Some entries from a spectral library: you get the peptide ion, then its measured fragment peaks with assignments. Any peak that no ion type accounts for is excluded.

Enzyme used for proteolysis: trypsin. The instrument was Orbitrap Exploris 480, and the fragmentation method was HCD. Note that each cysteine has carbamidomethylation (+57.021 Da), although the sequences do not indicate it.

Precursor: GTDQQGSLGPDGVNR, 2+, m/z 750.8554
* mz=714.352 | intensity=100 | ion=y7
* mz=971.489 | intensity=87 | ion=y10
* mz=827.438 | intensity=34 | ion=y8
* mz=657.334 | intensity=32 | ion=y6
* mz=1099.547 | intensity=28 | ion=y11
* mz=445.253 | intensity=24 | ion=y4
* mz=914.467 | intensity=22 | ion=y9
* mz=244.092 | intensity=14 | ion=int(DQ)
* mz=289.160 | intensity=14 | ion=y2
* mz=402.161 | intensity=12 | ion=b4
* mz=1082.523 | intensity=10 | ion=y11-NH3
* mz=175.119 | intensity=9 | ion=y1
* mz=530.214 | intensity=9 | ion=b5
* mz=742.349 | intensity=9 | ion=parent-H2O++ isotope
* mz=769.347 | intensity=9 | ion=b8-H2O
* mz=384.151 | intensity=8 | ion=b4-H2O
* mz=256.092 | intensity=8 | ion=b3-H2O
* mz=741.853 | intensity=8 | ion=parent-H2O++
* mz=605.305 | intensity=7 | ion=y12-H2O++
* mz=159.076 | intensity=6 | ion=b2
* mz=101.071 | intensity=6 | ion=Q immonium
* mz=512.208 | intensity=5 | ion=b5-H2O
* mz=513.195 | intensity=5 | ion=b5-NH3
* mz=787.356 | intensity=5 | ion=b8
* mz=953.479 | intensity=5 | ion=y10-H2O
* mz=274.103 | intensity=4 | ion=b3
Match probability: 0.99

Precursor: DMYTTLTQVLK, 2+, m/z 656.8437
* mz=136.075 | intensity=100 | ion=Y immonium
* mz=219.079 | intensity=82 | ion=a2
* mz=903.555 | intensity=68 | ion=y8
* mz=129.102 | intensity=51 | ion=y1-H2O
* mz=802.504 | intensity=51 | ion=y7
* mz=247.075 | intensity=50 | ion=b2
* mz=185.165 | intensity=47 | ion=int(VL-CO)
* mz=1066.615 | intensity=40 | ion=y9
* mz=147.113 | intensity=33 | ion=y1
* mz=588.375 | intensity=29 | ion=y5
* mz=213.160 | intensity=24 | ion=int(VL)
* mz=701.458 | intensity=23 | ion=y6
* mz=104.053 | intensity=20 | ion=M immonium
* mz=101.071 | intensity=19 | ion=Q immonium
* mz=130.086 | intensity=16 | ion=y1-NH3
* mz=265.117 | intensity=14 | ion=int(YT)
* mz=237.123 | intensity=14 | ion=int(YT-CO)
* mz=228.134 | intensity=12 | ion=int(QV)
* mz=410.136 | intensity=12 | ion=b3
Match probability: 0.99